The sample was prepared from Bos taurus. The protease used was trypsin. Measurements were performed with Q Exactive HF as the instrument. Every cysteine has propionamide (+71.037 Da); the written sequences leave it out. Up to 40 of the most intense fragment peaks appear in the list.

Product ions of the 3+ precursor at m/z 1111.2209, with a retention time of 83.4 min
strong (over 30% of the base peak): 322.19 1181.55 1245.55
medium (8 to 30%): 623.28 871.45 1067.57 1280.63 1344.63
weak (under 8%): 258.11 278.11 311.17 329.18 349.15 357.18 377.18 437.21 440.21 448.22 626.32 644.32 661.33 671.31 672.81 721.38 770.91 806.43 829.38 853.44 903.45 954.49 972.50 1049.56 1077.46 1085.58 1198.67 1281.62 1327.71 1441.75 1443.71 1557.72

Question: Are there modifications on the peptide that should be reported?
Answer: Yes, as follows: oxidation on M25.

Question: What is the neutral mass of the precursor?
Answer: From (m/z − 1.00728) × 3 we get 3330.641 Da.

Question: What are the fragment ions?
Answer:
y2 322.19
y3 437.21
y5 671.31
y7 829.38
y9 1077.46
y11 1245.55
y11 2+ 623.28
y12 1344.63
y12 2+ 672.81
y13 1443.71
y14 1557.72
b3 258.11
b4 357.18
b7 644.32
b9 871.45
b10 972.50
b11 1085.58
b12 1198.67
b13 1327.71
b15 1441.75
y11-CH4SO 1181.55
y12-CH4SO 1280.63
b5-H2O 440.21
b7-H2O 626.32
b9-H2O 853.44
b10-H2O 954.49
b11-H2O 1067.57
a4 329.18
internal YN 278.11
internal AYN 349.15
internal YNV 377.18
internal VAYN 448.22

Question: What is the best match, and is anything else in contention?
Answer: EGAVTSVNLTILEGGVAYNVVPATM(+15.99)SASFDFR
ID confidence: 0.99
Not ruled out: -

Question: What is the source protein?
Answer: N-acyl-aliphatic-L-amino acid amidohydrolase (ACY1, F1MR63), residues 262 to 293.

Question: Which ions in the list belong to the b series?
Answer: b3, b4, b7, b9, b10, b11, b12, b13 and b15.

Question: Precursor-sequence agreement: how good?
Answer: The theoretical value, m/z 1111.2220, yields a relative error of -1.0 ppm.

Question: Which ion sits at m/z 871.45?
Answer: mz=871.45; ion=b9; description=the first 9 residues (EGAVTSVNL), charge 1+